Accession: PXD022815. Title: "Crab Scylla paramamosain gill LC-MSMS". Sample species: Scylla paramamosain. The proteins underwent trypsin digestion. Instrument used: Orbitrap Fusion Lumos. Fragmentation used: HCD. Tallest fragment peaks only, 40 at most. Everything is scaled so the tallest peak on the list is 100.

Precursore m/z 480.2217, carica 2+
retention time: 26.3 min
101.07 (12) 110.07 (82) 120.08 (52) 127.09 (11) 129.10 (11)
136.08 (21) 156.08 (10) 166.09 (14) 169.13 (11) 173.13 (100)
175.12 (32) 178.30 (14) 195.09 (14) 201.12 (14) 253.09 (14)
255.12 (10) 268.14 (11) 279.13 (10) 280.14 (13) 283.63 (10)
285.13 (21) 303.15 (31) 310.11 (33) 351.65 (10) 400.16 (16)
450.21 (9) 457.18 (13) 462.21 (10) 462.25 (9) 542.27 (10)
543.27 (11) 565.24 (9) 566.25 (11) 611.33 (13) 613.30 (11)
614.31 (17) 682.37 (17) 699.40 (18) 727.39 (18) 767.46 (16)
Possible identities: {"SLGHDFHF": "90%"}
Molecular formula: C45H58N12O12; Monoisotopic mass: 958.4297 Da; Explained intensity: 56%; From protein: 15-hydroxyprostaglandin dehydrogenase [NAD(+)] (O3P69_006842, A0AAW0U176); Neutral mass: 958.429 Da; Peptide ends: one end was not made by the enzyme; Order not shown by the fragments: S1-L2
Assignments:
| m/z | ion |
|---|---|
| 110.07 | Imm-H |
| 120.08 | Imm-F |
| 166.09 | y1 |
| 173.13 | a2 |
| 195.09 | int. GH |
| 201.12 | b2 |
| 253.09 | int. HD |
| 285.13 | y2-H2O |
| 303.15 | y2 |
| 310.11 | int. GHD |
| 351.65 | y5++ |
| 400.16 | int. HDF |
| 450.21 | y3 |
| 457.18 | int. GHDF |
| 565.24 | y4 |